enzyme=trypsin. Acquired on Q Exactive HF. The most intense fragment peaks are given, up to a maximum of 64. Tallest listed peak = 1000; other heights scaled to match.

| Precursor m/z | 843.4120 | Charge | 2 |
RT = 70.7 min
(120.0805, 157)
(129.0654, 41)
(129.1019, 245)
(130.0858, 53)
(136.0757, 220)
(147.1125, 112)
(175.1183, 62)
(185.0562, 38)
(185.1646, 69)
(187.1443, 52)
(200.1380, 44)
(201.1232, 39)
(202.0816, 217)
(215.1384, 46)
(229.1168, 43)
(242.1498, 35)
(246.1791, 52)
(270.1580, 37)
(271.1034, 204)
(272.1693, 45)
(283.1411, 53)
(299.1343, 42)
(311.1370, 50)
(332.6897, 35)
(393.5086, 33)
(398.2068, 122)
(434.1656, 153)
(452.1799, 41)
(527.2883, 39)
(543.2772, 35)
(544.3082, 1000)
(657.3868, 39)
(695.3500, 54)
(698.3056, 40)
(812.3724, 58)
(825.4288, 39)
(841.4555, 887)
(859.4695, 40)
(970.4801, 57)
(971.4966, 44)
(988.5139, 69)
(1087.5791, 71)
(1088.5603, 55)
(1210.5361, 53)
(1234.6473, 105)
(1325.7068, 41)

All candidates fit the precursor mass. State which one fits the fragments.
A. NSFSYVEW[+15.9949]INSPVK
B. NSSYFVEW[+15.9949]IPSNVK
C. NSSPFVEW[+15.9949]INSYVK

B; NSSYFVEW[+15.9949]IPSNVK.

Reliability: 90%
Ion assignments:
- y5, 544.3082
- y7-H2O, 841.4555
- y1-H2O, 129.1019
- Imm-Y, 136.0757
- b2, 202.0816
- b3-H2O, 271.1034
- Imm-F, 120.0805
- b4-H2O, 434.1656
- y1, 147.1125
- y10, 1234.6473
- y9, 1087.5791
- y8, 988.5139
- y8-H2O, 970.4801
- y1-NH3, 130.0858
- int(YF-CO), 283.1411
- y2, 246.1791
- int(YF), 311.1370
- y8-NH3, 971.4966
- int(VE), 229.1168
- int(PSN), 299.1343
- b4, 452.1799
- y7, 859.4695
- b6, 698.3056
- int(VE-CO), 201.1232
- y5-NH3, 527.2883
- y6, 657.3868
- b2-NH3, 185.0562